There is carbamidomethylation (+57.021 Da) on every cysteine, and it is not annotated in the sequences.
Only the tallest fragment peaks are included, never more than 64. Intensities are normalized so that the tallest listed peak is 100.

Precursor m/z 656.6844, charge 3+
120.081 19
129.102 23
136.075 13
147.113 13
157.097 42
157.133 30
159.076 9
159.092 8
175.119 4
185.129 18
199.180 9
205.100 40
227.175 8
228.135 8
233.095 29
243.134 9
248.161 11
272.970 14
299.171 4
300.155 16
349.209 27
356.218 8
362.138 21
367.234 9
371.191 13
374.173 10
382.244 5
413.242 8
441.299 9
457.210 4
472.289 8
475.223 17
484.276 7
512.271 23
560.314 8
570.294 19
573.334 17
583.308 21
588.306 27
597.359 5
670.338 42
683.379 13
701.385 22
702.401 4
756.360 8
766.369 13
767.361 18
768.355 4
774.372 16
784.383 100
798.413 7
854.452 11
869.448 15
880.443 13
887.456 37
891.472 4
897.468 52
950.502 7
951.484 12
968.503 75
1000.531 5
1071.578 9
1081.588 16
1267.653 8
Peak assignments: 147.11 = y1; 248.16 = y2; 349.21 = y3; 512.27 = y4; 583.31 = y5; 670.34 = y6; 784.38 = y7; 897.47 = y8; 968.50 = y9; 1081.59 = y10; 1267.65 = y12; 233.10 = b2; 362.14 = b3; 475.22 = b4; 588.31 = b5; 701.39 = b6; 887.46 = b8; 1000.53 = b9; 1071.58 = b10; 129.10 = y1-H2O; 766.37 = y7-H2O; 767.36 = y7-NH3; 880.44 = y8-NH3; 950.50 = y9-H2O; 951.48 = y9-NH3; 457.21 = b4-H2O; 570.29 = b5-H2O; 683.38 = b6-H2O; 798.41 = b7-H2O; 869.45 = b8-H2O; 205.10 = a2; 560.31 = a5; 157.13 = internal AI-CO; 159.08 = internal SA; 185.13 = internal AI; 199.18 = internal LL-CO; 227.18 = internal LL; 228.14 = internal IN; 243.13 = internal EL; 299.17 = internal AIN; 300.16 = internal IN[+0.9840]A; 356.22 = internal ELL; 371.19 = internal N[+0.9840]AIA; 374.17 = internal MEL; 413.24 = internal LIN[+0.9840]A; 136.08 = immonium Y
Best hit: TMELLIN[+0.9840]AIAINSAYTTK (0.99)
Elemental formula: C87H146N20O29S
Theoretical neutral mass: 1967.0285 Da
Precursor error: +1.4 ppm
Matched intensity: 82%
Backbone bonds with an ion: 15 of 17
Protein: Plasma membrane calcium-transporting ATPase 2 (ATP2B2, Q01814)
Protein positions: 534-551
Taxon: Homo sapiens
Precursor neutral mass: 1967.031 Da

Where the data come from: The biological material was derived from Homo sapiens. Proteins were proteolysed with trypsin. Ions fragmented via HCD.